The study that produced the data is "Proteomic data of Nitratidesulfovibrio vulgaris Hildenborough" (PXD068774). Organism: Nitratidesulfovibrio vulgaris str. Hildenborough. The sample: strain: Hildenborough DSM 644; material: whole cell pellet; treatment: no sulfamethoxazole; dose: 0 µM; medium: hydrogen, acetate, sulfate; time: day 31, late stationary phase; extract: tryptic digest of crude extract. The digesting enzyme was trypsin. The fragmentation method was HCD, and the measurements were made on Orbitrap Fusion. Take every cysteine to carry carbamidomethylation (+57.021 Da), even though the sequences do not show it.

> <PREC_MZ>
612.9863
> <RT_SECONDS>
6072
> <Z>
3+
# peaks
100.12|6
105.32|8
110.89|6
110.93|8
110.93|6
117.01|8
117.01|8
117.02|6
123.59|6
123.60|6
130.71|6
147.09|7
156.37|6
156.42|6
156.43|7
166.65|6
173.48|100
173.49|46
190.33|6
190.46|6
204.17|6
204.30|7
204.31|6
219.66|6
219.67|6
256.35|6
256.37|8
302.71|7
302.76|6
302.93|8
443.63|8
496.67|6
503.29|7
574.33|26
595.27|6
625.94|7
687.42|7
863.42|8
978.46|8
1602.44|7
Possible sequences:
  SLAHPEDIDTALATINR - 90%
Elemental formula: C78H129N23O28
Calculated mass: 1835.9377 Da
Precursor mass error: -0.4 ppm
Backbone bonds with an ion: 5 of 16
From protein: histidine kinase (DVU_2616, Q728I7)
Position in protein: 268-284
Organism: Nitratidesulfovibrio vulgaris
Stretches of unproven order: S1-I8, T10-A11, T14-R17
Assignments: 574.33 y5, 863.42 b8, 978.46 b9, 503.29 y4, 687.42 y6